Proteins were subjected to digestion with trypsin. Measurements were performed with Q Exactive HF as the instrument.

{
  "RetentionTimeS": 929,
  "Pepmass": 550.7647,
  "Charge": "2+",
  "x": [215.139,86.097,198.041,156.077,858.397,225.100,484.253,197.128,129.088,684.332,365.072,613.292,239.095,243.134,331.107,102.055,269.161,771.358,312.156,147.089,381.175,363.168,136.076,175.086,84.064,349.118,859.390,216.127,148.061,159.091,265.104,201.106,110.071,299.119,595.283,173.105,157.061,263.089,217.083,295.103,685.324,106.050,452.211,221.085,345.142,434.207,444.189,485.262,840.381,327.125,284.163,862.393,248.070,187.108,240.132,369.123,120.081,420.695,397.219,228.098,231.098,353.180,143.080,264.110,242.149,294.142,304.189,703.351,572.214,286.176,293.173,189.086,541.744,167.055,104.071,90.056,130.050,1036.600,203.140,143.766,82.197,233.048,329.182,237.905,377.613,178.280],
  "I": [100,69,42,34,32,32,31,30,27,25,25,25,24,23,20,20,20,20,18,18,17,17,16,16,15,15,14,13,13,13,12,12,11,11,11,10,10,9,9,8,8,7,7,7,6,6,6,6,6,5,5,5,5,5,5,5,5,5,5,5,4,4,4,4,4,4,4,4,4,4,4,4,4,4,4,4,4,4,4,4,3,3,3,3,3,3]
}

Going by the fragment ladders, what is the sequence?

The precursor ion at m/z 550.7647 carries charge 2+, so its neutral mass is 1099.515 Da.

Start at 19.018 (water plus a proton) and follow the y series from the C-terminus:
y1 156.077: +137.059 = H
y2 269.161: +113.084 = L/I
y3 397.219: +128.058 = Q
y4 484.253: +87.034 = S
y5 613.292: +129.039 = E
y6 684.332: +71.040 = A
y7 771.358: +87.026 = S
y8 858.397: +87.039 = S
The gap from the last y ion to the whole peptide (MH+) is 242.13, which corresponds to possibly E + L/I, or K + N

Partial sequence: [gap 242.13]SSAESQLH. Mass does not tell L from I, so L stands for either.

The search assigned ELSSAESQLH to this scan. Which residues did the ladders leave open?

EL weighs 242.127, for the gap of 242.13.
Whole peptide: calculated 1099.515 Da, measured 1099.515.

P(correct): 0.99
Peak assignments: 156.077: y1 | 269.161: y2 | 397.219: y3 | 484.253: y4 | 613.292: y5 | 684.332: y6 | 771.358: y7 | 858.397: y8 | 243.134: b2 | 595.283: y5-H2O | 840.381: y8-H2O | 420.695: y8-H2O++ | 312.156: b3-H2O | 102.055: a1 | 215.139: a2 | 189.086: ES-CO internal | 217.083: ES internal | 242.149: QL internal | 329.182: SQL internal | 345.142: ESQ internal | 86.097: Imm-L/I | 110.071: Imm-H